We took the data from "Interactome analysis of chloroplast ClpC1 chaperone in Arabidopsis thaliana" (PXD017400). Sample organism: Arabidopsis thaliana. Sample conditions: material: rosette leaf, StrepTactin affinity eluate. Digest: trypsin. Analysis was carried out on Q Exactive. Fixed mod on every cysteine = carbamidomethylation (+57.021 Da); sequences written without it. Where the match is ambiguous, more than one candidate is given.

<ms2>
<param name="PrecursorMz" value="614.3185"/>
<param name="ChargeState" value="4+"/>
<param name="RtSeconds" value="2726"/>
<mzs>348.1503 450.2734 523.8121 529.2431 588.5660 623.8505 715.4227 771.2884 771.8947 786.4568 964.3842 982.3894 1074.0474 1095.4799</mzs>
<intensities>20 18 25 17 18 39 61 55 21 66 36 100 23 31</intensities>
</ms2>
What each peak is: 715.42 y6+, 786.46 y7+ +A, 450.27 y8++ +I, 523.81 y9++ +F, 623.85 y11++ +AE, 771.29 b7+, 982.39 b9+ +PN, 1095.48 b10+ +I, 964.38 b9-H2O+
Sequence: ISNPYGDPNILAEFIAGQLKNR, carrying an aluminium ion in place of three protons (+23.958 Da) at an undetermined site
Posterior probability: 40%
Lower-ranked matches: something unlisted, probability 60%
Precursor neutral mass: 2453.245 Da